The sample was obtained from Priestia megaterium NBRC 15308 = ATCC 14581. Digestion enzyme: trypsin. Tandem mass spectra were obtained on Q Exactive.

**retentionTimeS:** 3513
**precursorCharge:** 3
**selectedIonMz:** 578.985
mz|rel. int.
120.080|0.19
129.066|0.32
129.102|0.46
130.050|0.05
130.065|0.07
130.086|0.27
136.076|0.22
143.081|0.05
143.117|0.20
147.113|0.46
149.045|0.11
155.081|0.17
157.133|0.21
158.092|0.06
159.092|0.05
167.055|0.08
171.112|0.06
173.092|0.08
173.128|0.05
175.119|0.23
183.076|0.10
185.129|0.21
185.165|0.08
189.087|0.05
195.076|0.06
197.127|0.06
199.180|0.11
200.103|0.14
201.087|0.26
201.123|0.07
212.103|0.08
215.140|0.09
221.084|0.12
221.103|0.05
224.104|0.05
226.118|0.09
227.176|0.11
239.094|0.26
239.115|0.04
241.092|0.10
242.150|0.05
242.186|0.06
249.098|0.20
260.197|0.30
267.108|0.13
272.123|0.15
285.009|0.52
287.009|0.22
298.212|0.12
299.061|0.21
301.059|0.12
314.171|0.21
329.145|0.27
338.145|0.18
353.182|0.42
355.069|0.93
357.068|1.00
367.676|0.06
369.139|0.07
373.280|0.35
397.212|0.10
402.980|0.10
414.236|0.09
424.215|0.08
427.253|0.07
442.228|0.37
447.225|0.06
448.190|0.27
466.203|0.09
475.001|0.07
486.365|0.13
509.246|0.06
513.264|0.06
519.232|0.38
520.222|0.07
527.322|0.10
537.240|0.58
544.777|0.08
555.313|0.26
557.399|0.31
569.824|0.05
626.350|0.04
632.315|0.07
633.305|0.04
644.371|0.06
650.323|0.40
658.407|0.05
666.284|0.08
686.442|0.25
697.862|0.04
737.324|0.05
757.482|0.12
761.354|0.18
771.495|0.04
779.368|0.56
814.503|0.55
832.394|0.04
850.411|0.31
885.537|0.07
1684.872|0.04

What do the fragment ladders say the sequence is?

The precursor ion at m/z 578.985 carries charge 3+, so its neutral mass is 1733.933 Da.

Reading from the C-terminal end, the y series starts at water plus a proton (19.018):
y1 147.113: +128.095 = K
y2 260.197: +113.084 = L/I
y3 373.280: +113.083 = L/I
y4 486.365: +113.085 = L/I
y5 557.399: +71.034 = A
y6 686.442: +129.043 = E
y7 757.482: +71.040 = A
y8 814.503: +57.021 = G
y9 885.537: +71.034 = A
What is left from the last y ion to MH+: 849.40 = a stretch that the mass alone does not identify

b series, N-terminal residue first, counted from a proton (1.007):
b2 267.108: +266.101 = possibly E + H
b3 338.145: +71.037 = A
b4 466.203: +128.058 = Q
b5 537.240: +71.037 = A
b6 650.323: +113.083 = L/I
b7 779.368: +129.045 = E
b8 850.411: +71.043 = A

That gives [gap 266.101]AQALEAAGAEALLLK; these steps do not settle the rest. I and L are not distinguished.

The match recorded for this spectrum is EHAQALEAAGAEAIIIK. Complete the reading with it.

266.101 = EH (calculated 266.102)
Whole peptide: calculated 1733.931 Da, measured 1733.933.

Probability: 99%
Peak labels:
y1 +K 147.113
y2 +I 260.197
y3 +I 373.280
y4 +I 486.365
y5 +A 557.399
y6 +E 686.442
y7 +A 757.482
y8 +G 814.503
y9 +A 885.537
b2 +EH 267.108
b3 +A 338.145
b4 +Q 466.203
b5 +A 537.240
b6 +L 650.323
b7 +E 779.368
b8 +A 850.411
y1-H2O 129.102
y1-NH3 130.086
y2-H2O 242.186
b2-H2O 249.098
b4-H2O 448.190
b5-H2O 519.232
b6-H2O 632.315
b7-H2O 761.354
b8-H2O 832.394
a2 239.115
a5 509.246
AAG internal 200.103
EAA internal 272.123
AII internal 298.212
ALE internal 314.171
EAAG internal 329.145
EAII internal 427.253
QALE internal 442.228